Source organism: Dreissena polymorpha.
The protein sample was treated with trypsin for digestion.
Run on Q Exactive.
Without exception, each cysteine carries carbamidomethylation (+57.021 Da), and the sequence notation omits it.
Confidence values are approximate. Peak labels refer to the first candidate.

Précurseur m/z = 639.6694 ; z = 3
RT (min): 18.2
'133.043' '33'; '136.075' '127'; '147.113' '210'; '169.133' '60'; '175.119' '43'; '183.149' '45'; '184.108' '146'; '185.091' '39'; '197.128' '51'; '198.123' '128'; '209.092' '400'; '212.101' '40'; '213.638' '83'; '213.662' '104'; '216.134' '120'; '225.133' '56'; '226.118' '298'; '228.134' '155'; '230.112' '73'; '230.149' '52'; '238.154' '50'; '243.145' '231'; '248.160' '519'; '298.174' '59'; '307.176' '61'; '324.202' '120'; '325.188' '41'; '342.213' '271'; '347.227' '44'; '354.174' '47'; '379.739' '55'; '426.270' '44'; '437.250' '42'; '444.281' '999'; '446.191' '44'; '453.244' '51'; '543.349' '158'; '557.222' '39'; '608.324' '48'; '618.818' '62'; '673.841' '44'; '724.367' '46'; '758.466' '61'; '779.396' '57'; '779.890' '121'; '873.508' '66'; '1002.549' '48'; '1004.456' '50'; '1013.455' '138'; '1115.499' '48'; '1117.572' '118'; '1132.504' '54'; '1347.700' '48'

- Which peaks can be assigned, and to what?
  m/z 147.113: y1
m/z 169.133: int VP-CO
m/z 197.128: int VP
m/z 198.123: int SK-H2O
m/z 212.101: int QT-H2O
m/z 213.638: y4-H2O^2
m/z 216.134: int SK
m/z 225.133: b2-H2O
m/z 226.118: b2-NH3
m/z 228.134: int VQ
m/z 230.112: int QT
m/z 230.149: y2-H2O
m/z 243.145: b2
m/z 248.160: y2
m/z 298.174: int PVT
m/z 324.202: b3-H2O
m/z 325.188: b3-NH3
m/z 342.213: b3
m/z 347.227: y3
m/z 379.739: y7^2
m/z 426.270: y4-H2O
m/z 437.250: y8^2
m/z 444.281: y4
m/z 446.191: int TTQD
m/z 453.244: b4-NH3
m/z 543.349: y5
m/z 673.841: y12^2
m/z 724.367: y13^2
m/z 779.396: y14-H2O^2
m/z 779.890: y14-NH3^2
m/z 873.508: y8
m/z 1002.549: y9
m/z 1117.572: y10

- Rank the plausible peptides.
  NKVQTTQDEDSKVPVTK
Estimated probability: 99%

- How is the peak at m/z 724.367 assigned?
  Peak at m/z 724.367, assigned y13^2: the last 13 residues (TTQDEDSKVPVTK), charge 2+.

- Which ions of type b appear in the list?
  b2 and b3.